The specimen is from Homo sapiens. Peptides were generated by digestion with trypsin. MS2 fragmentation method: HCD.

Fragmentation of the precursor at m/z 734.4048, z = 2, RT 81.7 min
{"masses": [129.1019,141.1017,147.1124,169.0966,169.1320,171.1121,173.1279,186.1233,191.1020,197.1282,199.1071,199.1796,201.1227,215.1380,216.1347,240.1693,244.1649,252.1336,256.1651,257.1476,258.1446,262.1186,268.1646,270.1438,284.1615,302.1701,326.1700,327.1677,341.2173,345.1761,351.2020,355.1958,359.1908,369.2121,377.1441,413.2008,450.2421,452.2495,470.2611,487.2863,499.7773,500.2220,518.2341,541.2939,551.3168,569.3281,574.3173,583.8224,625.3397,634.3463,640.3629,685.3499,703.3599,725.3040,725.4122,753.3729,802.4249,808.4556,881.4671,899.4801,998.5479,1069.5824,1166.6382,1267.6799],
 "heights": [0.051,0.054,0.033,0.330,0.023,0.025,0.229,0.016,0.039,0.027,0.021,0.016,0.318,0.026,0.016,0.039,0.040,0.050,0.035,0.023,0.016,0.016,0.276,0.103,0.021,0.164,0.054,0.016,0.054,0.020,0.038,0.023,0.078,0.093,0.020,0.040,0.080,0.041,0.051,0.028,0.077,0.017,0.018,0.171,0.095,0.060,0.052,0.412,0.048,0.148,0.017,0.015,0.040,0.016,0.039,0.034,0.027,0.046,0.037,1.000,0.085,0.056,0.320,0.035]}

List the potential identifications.
SLTPAVPVESKPDK (prob. 99%)

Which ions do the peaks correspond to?
  129.10 y1-H2O
  141.10 int(PA-CO)
  147.11 y1
  169.10 int(PA)
  169.13 int(VP-CO)
  171.11 int(AV)
  173.13 a2
  197.13 int(VP)
  199.11 int(TP)
  201.12 b2
  215.14 int(LT)
  216.13 int(SK)
  252.13 int(TPA-H2O)
  268.16 int(PAV)
  270.14 int(TPA)
  284.16 b3-H2O
  302.17 b3
  326.17 int(PVE)
  327.17 int(ESK-H2O)
  345.18 int(ESK)
  359.19 y3
  369.21 int(TPAV)
  413.20 int(PVES)
  450.24 y8 2+
  452.25 b5-H2O
  470.26 b5
  487.29 y4
  499.78 y9 2+
  541.29 int(PVESK)
  551.32 b6-H2O
  569.33 b6
  574.32 y5
  583.82 y11 2+
  625.34 y12-H2O 2+
  634.35 y12 2+
  685.35 y6-H2O
  703.36 y6
  802.42 y7
  881.47 y8-H2O
  899.48 y8
  998.55 y9
  1069.58 y10
  1166.64 y11
  1267.68 y12